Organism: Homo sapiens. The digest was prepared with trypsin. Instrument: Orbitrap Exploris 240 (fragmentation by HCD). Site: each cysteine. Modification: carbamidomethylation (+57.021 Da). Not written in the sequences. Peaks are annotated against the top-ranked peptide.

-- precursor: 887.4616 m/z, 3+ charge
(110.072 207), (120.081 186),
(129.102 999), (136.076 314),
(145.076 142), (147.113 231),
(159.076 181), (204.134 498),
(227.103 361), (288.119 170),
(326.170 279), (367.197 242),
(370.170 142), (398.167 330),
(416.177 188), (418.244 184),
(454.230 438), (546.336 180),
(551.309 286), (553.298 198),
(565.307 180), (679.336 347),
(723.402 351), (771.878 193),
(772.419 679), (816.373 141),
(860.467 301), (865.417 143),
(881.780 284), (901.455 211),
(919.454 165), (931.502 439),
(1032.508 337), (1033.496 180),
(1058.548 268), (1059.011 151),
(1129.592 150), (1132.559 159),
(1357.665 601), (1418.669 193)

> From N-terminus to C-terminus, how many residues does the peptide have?
26 residues.

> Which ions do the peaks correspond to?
{"y1-H2O": 129.10, "y2": 204.13, "y9": 931.50, "y4": 454.23, "y7": 723.40, "imm(Y)": 136.08, "y8": 860.47, "parent-NH3^3+": 881.78, "y3": 367.20, "y1": 147.11, "b10-H2O": 901.46, "imm(H)": 110.07, "y5": 553.30, "y13": 1418.67, "imm(F)": 120.08, "b4": 418.24, "b5": 546.34, "b12^2+": 565.31, "b10": 919.45, "b12": 1129.59}

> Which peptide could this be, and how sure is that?
  KAAFKGDSGGPLLCNNVAHGIVSYGK [firm, 99%]

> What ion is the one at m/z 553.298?
The annotation at m/z 553.298 is y5, which stands for the last 5 residues (VSYGK), charge 1+.